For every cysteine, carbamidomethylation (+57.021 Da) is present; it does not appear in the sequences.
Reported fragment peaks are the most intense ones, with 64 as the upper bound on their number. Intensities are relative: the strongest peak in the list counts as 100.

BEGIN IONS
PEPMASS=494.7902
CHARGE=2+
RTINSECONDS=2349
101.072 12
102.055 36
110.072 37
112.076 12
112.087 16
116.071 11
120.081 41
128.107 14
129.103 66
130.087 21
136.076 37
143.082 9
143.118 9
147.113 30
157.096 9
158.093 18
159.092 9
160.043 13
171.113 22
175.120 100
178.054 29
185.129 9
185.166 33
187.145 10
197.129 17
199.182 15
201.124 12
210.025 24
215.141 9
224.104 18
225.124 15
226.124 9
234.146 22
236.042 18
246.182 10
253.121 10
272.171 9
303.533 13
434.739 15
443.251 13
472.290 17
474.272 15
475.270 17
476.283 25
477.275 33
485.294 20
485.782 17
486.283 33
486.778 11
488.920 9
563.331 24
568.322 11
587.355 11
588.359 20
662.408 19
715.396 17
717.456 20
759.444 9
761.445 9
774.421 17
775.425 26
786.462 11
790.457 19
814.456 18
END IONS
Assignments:
- y1, 175.12
- y5, 563.33
- y6, 662.41
- y7, 790.46
- b5, 568.32
- b6, 715.40
- b7, 814.46
- y1-NH3, 158.09
- y4-NH3, 475.27
- a7, 786.46
- parent-H2O(2+), 485.78
- parent-NH3(2+), 486.28
- imm(Q), 101.07
- imm(R-NH3), 112.09
- imm(F), 120.08
ID: [+42.0106]-RQVAAFVR
Confidence: fair

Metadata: The specimen is from Cohnella sp. Sample conditions: strain: 56 VKM B-36720; genome: JAZDQE000000000; material: culture supernatant (secretome); extract: in-gel tryptic digest. The proteins had been digested by trypsin. Measured on Q Exactive HF (HCD).